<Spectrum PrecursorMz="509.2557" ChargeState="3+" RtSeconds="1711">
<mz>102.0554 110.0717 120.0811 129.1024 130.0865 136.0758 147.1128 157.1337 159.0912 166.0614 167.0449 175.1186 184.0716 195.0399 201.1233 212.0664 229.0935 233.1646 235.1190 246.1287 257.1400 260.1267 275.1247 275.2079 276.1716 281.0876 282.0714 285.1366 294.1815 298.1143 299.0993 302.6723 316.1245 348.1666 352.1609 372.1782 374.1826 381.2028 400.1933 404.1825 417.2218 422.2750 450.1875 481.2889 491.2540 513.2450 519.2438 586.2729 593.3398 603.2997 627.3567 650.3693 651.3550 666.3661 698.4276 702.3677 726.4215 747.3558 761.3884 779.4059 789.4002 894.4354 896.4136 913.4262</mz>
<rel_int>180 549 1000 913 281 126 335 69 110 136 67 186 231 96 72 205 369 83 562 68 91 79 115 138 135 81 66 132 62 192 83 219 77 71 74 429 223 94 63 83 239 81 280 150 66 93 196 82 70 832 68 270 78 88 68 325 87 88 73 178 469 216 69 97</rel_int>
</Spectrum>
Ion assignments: y1 = 147.1128, y2 = 275.2079, y3 = 422.2750, y5 = 593.3398, y7 = 779.4059, y8 = 894.4354, b2 = 235.1190, b3 = 372.1782, b4 = 519.2438, b4^2+ = 260.1267, b6 = 747.3558, b6^2+ = 374.1826, y1-H2O = 129.1024, y1-NH3 = 130.0865, y7-H2O = 761.3884, y7-H2O^2+ = 381.2028, a4 = 491.2540, int(GGN) = 229.0935, int(HFLD) = 513.2450, immonium E = 102.0554, immonium H = 110.0717, immonium F = 120.0811
Best candidate: PHHFLDEGGNFKK
Certainty: secure, 99%
PTMs: none; Elemental formula: C70H100N20O19; Error: -1.4 ppm; Source protein: Cytochrome P450 2C9 (CYP2C9, P11712); Neutral mass: 1524.745 Da; Order not shown by the fragments: P1-H2, E7-G8, G9-N10

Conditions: The sample originates from Homo sapiens. Sample details: material: liver tissue; method: LC-MS/MS, Q Exactive HF. Method used for fragmentation: HCD.